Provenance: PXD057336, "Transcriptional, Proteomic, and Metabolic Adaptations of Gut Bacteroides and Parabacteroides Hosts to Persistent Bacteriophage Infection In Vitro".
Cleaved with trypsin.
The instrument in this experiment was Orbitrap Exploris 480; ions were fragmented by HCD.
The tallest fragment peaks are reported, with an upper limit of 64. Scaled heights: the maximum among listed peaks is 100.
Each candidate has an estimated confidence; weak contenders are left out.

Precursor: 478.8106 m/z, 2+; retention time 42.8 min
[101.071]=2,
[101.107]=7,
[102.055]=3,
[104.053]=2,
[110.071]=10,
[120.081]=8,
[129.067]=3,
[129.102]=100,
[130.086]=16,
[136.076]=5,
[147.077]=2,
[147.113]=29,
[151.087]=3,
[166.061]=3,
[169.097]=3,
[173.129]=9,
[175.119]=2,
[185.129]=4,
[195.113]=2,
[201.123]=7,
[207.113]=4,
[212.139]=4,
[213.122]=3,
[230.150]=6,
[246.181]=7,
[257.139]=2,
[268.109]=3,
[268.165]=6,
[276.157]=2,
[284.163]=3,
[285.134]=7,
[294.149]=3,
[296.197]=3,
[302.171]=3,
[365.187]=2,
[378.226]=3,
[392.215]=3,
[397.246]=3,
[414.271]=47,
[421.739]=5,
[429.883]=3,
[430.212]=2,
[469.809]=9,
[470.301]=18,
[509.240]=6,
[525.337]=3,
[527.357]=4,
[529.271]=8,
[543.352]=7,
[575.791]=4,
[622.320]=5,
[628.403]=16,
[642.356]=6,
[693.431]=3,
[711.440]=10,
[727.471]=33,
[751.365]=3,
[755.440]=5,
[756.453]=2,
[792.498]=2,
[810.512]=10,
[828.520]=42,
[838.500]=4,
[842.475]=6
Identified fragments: {"a1": 101.107, "y1-18": 129.102, "y1-17": 130.086, "y1": 147.113, "internal PA": 169.097, "internal TV-28": 173.129, "internal TV": 201.123, "b2-18": 212.139, "b2-17": 213.122, "b2": 230.150, "y2": 246.181, "internal PAV": 268.165, "internal TVT-18": 284.163, "internal TVT": 302.171, "y4-17": 397.246, "y4": 414.271, "precursor-18^2": 469.809, "precursor-17^2": 470.301, "b5-18": 525.337, "y5": 527.357, "b5": 543.352, "y6": 628.403, "b7-18": 693.431, "b7": 711.440, "y7": 727.471, "b8-18": 792.498, "b8": 810.512, "y8": 828.520}
Shortlist:
1. KTVTIPAVK 99%
PTMs: none; Elemental formula: C44H81N11O12; Monoisotopic mass: 955.6066 Da; Precursor error: +0.0 ppm; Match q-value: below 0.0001; Order not fixed by the main ion series: P6-A7
Looks chimeric with: FHGVDKELGSSMK [z=3] - b2 285.134, y3 365.187, y5 509.240, y6 622.320, y7 751.365